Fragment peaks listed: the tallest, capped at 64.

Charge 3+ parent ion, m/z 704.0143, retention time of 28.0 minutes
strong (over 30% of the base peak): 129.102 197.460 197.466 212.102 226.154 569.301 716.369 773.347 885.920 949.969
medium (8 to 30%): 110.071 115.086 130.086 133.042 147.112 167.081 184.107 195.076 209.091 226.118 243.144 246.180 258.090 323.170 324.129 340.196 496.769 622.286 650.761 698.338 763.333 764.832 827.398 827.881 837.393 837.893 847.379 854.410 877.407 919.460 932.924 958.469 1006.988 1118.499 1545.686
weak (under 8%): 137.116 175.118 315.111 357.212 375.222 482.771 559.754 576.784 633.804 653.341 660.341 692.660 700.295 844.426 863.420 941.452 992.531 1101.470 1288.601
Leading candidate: PNKPKPC(+57.02)GLC(+57.02)NQFGHEVK
Confidence in the match: 0.99
Alternatives: none close
Mods: carbamidomethylation on C7 and carbamidomethylation on C10; Chemical formula: C91H144N28O26S2; Protein match: 5'-3' exoribonuclease 2 (XRN2, Q9H0D6); Order not fixed by the main ion series: P6-C7, G8-L9, G14-H15
Peak assignments: 110.07 (H immonium), 129.10 (y1-H2O), 130.09 (y1-NH3), 133.04 (C(cam) immonium), 147.11 (y1), 184.11 (a2), 195.08 (b2-NH3), 212.10 (b2), 226.15 (internal KP), 243.14 (internal NK), 246.18 (y2), 258.09 (internal PC(+57.02)), 315.11 (internal PC(+57.02)G), 323.17 (b3-NH3), 324.13 (internal GHE), 340.20 (b3), 357.21 (y3-H2O), 375.22 (y3), 496.77 (b9^2+), 559.75 (y9^2+), 569.30 (y5), 576.78 (b10^2+), 633.80 (b11^2+), 653.34 (internal PKPC(+57.02)GL), 698.34 (precursor-NH3^3+), 716.37 (y6), 764.83 (y13-NH3^2+), 773.35 (y13^2+), 827.40 (y7-NH3), 837.39 (y14^2+), 837.89 (y14^2+ M+1), 844.43 (y7), 877.41 (y15-NH3^2+), 885.92 (y15^2+), 932.92 (b16^2+), 941.45 (y8-NH3), 949.97 (y16^2+), 958.47 (y8), 992.53 (b9), 1006.99 (y17^2+), 1101.47 (y9-NH3), 1118.50 (y9), 1288.60 (y11), 1545.69 (y13)

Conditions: The origin of the sample is Homo sapiens. Experimental condition: strain: HEK293; material: cells; method: SILAC labelling; fraction: 04. Cleaved with trypsin. Peptide fragmentation: HCD.